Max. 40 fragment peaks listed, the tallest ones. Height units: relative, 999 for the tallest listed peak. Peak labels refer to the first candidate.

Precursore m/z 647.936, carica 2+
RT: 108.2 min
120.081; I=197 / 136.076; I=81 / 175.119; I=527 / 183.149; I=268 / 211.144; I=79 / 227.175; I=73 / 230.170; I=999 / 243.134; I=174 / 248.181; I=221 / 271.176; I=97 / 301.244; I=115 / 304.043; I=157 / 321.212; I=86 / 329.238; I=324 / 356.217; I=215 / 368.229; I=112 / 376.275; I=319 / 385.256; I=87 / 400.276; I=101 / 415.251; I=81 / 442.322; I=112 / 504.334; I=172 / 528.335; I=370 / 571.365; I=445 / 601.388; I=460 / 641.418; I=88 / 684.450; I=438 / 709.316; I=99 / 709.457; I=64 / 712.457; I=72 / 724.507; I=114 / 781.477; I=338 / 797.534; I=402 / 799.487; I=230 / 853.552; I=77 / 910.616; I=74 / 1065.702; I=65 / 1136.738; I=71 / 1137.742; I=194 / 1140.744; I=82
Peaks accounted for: y1+ +R (175.119) | y3+ +PI (385.256) | y6+ +LLL (724.507) | y7+ +E (853.552) | b1+ +(tmt)-V (329.238) | b2+ +L (442.322) | b3+ +E (571.365) | b4+ +L (684.450) | b5+ +L (797.534) | b6+ +L (910.616) | y2-NH3+ (271.176) | y3-NH3+ (368.229) | a1+ (301.244) | LEL internal (356.217) | intact tag (230.170)
Possible identities:
  (tmt)-VLELLLPIR	99%
Modifications: a TMT 6/10/11-plex tag on the N-terminus; Source protein: Tetratricopeptide repeat protein 38 (Ttc38, A3KMP2); Residues: 390-398; Species: Mus musculus; Residues the ladder does not order: P7-I8

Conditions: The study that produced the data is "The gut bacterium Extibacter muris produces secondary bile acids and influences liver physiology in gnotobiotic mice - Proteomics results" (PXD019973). Sample source (organism): Mus musculus. The sample: material: liver. Protease used: trypsin. Spectra from Q Exactive HF.